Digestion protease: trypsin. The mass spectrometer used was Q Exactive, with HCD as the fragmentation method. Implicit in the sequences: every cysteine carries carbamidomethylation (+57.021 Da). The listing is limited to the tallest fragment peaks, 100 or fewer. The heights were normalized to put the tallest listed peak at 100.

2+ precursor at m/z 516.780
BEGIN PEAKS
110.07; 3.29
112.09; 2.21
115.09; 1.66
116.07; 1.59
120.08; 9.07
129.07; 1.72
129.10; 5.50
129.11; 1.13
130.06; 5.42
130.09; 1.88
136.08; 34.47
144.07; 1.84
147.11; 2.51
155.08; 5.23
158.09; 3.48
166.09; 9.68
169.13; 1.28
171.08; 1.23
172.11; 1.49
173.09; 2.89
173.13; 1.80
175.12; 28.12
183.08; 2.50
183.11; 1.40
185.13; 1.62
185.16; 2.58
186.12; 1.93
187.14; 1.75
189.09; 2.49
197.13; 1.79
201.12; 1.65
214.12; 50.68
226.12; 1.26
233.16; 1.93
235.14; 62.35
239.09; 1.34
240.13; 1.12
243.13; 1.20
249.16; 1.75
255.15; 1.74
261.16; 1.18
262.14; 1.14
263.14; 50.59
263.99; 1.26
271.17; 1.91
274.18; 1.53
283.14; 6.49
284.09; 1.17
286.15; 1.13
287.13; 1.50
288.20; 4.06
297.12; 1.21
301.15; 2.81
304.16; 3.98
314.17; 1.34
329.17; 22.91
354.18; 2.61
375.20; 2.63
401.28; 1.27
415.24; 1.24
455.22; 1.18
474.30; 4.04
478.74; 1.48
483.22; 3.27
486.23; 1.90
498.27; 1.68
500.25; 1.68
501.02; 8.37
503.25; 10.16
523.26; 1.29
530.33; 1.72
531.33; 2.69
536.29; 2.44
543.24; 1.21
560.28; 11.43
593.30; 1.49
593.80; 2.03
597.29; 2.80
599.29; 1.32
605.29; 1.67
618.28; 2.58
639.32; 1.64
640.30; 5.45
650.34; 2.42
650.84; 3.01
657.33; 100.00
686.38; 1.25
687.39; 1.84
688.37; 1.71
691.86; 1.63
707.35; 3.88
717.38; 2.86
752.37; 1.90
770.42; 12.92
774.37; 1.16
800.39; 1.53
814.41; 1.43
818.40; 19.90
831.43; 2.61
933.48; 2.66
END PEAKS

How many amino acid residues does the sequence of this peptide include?
9 residues long.

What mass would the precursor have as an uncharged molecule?
1031.545 Da = 2 × (m/z − 1.00728).

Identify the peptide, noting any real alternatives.
* VYIPGQAER: firm, 99%

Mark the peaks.
y1 at 175.12, y2 at 304.16, y3 at 375.20, y4 at 503.25, y5 at 560.28, y6 at 657.33, y6++ at 329.17, y7 at 770.42, y8 at 933.48, b2 at 263.14, y1-NH3 at 158.09, y2-H2O at 286.15, y2-NH3 at 287.13, y4-NH3 at 486.23, y5-NH3 at 543.24, y6-H2O at 639.32, y6-NH3 at 640.30, a2 at 235.14, internal-PG at 155.08, internal-PGQ at 283.14, internal-PGQA at 354.18, internal-PGQAE at 483.22, imm R-NH3 at 112.09, imm R at 129.11, imm Y at 136.08

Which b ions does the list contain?
b2.